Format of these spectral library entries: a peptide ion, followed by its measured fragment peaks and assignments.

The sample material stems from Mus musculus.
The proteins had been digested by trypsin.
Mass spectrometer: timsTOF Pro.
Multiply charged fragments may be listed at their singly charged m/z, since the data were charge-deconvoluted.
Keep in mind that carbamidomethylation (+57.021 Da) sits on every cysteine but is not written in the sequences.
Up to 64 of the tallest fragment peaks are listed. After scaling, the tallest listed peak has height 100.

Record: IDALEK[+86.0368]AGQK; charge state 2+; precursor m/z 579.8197
1) 1158.633   100 [precursor]
2) 746.405   91 [y6]
3) 859.484   31 [y7]
4) 300.157   29 [b3]
5) 930.523   23 [y8]
6) 1045.549   21 [y9]
7) 618.363   16
8) 932.491   15
9) 617.360   13 [y5]
10) 766.414   12
11) 913.478   11
12) 413.236   10 [b4]
13) 233.166   9
14) 914.458   9
15) 403.235   8 [y4]
16) 538.322   8
17) 571.316   8 [precursor-17^2+]
18) 572.260   8
19) 275.176   8 [y2]
20) 570.825   8 [precursor-18^2+]
21) 367.030   7
22) 571.806   7
23) 931.556   7
24) 237.123   7
25) 528.242   7
26) 562.797   7
27) 665.389   7
28) 518.204   6
29) 666.344   6
30) 457.218   6
31) 716.386   6
32) 367.237   5
33) 411.184   5
34) 1014.533   5
35) 385.246   5 [a4]
36) 465.765   5 [y8^2+]
37) 383.192   5
38) 720.392   5
39) 750.405   5
40) 743.417   5
41) 809.312   5
42) 828.458   5
43) 614.326   5
44) 739.503   5
45) 729.471   4
46) 861.499   4
47) 896.462   4
48) 643.334   4
49) 367.136   4
50) 418.219   4
51) 1045.603   3
52) 639.284   3
53) 756.393   3
54) 913.541   3
55) 912.508   3 [y8-18]
56) 475.288   3
57) 777.350   3
58) 453.169   3
59) 367.701   3
60) 1050.140   3
61) 1043.542   2
62) 796.294   2
63) 338.210   2
64) 638.344   2
Confidence in the match: 0.85

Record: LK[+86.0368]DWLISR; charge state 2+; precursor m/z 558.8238
1) 1116.639   100 [precursor]
2) 789.423   57 [y6]
3) 1003.557   12 [y7]
4) 674.395   10 [y5]
5) 488.319   7 [y4]
6) 328.221   6 [b2]
7) 898.581   6
8) 885.480   5
9) 1098.636   3
10) 1059.567   3
11) 601.331   2
12) 444.255   2
13) 311.194   2 [b2-17]
14) 516.302   2
15) 446.761   2
16) 549.303   2
17) 742.416   2 [b5]
18) 665.402   2
19) 892.509   2
20) 899.612   2
21) 898.599   1
22) 540.793   1
23) 1115.366   1
24) 785.133   1
25) 781.402   1
26) 312.161   1
27) 300.172   1
28) 725.408   1
29) 441.303   1
30) 772.413   1
31) 778.479   1
32) 771.413   1 [y6-18]
33) 465.909   1
34) 379.732   1
35) 676.331   1
36) 450.302   1
37) 330.165   1
38) 1074.590   1
39) 437.268   1
40) 715.421   1
Confidence in the match: 0.90

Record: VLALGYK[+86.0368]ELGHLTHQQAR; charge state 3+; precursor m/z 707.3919
1) 2120.159   100 [precursor]
2) 1908.007   60 [y16]
3) 1723.886   35 [y14]
4) 1836.969   24 [y15]
5) 1416.568   10
6) 1666.861   6 [y13]
7) 2021.085   6 [y17]
8) 284.195   4 [b3]
9) 397.279   2 [b4]
10) 2023.076   2
11) 2103.131   2
12) 1124.570   2
13) 1011.551   2
14) 1504.796   2
15) 1416.677   2
16) 752.410   2 [y12^2+]
17) 740.370   2 [y6]
18) 1289.663   2 [y11]
19) 2090.497   2
20) 639.328   1 [y5]
21) 576.304   1
22) 1397.550   1
23) 1416.741   1
24) 832.494   1
25) 915.508   1
Confidence in the match: 0.90

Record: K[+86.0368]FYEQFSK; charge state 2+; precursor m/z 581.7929
1) 1162.579   100 [precursor]
2) 801.377   29 [y6]
3) 948.447   10 [y7]
4) 1144.564   9
5) 790.455   7
6) 1004.581   3
7) 638.308   3 [y5]
8) 1163.717   2
9) 1048.525   2
10) 373.210   2
11) 362.211   2 [b2]
12) 1005.599   2
13) 975.515   1
14) 643.386   1
15) 334.214   1 [a2]
16) 1162.003   1
17) 572.333   1
18) 782.364   1 [b5]
19) 873.462   1
20) 1053.551   1
21) 767.439   1
22) 761.388   1
23) 574.793   1
Confidence in the match: 0.90